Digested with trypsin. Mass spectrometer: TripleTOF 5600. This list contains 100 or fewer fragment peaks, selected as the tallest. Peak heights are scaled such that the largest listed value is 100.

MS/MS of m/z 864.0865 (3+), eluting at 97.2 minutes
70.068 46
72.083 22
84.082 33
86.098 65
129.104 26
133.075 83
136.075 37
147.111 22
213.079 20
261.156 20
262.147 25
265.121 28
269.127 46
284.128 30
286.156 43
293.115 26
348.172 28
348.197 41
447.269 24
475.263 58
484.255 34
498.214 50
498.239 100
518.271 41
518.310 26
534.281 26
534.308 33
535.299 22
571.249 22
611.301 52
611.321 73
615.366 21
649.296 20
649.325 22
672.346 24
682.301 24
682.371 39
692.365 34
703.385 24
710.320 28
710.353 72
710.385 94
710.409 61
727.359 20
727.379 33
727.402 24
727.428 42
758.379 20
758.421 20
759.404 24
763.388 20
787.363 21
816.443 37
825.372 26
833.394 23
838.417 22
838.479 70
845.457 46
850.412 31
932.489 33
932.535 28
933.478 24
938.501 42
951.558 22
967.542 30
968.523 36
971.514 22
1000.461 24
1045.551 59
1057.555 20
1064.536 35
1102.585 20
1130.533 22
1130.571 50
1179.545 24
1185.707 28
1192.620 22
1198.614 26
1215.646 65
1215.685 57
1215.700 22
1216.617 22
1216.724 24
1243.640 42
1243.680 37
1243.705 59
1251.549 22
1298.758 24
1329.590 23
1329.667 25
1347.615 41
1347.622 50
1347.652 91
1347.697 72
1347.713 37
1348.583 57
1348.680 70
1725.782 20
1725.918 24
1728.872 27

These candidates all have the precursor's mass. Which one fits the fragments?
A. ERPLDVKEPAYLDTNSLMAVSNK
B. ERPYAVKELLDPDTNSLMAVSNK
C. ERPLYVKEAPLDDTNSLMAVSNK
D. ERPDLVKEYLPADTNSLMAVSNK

Answer: D
b and y ions matched: 15 for A, 10 for B, 11 for C and 19 for D.

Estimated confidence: 0.99
Fragment matches: 70.068 [immonium P], 72.083 [immonium V], 84.082 [immonium K-NH3], 86.098 [immonium L/I], 129.104 [y1-H2O], 136.075 [immonium Y], 147.111 [y1], 261.156 [y2], 269.127 [b2-NH3], 284.128 [internal PAD], 286.156 [b2], 348.197 [y3], 447.269 [y4], 475.263 [b8-H2O²⁺], 484.255 [b8²⁺], 498.239 [b4], 518.310 [y5], 611.321 [b5], 649.325 [y6], 682.371 [internal PDLVKE], 692.365 [b6-H2O], 710.385 [b6], 838.479 [b7], 932.489 [y17-NH3²⁺], 967.542 [b8], 971.514 [b17²⁺], 1064.536 [y10], 1102.585 [a9], 1130.571 [b9], 1179.545 [y11], 1215.685 [a10], 1243.680 [b10], 1329.667 [y13-H2O], 1347.652 [y13]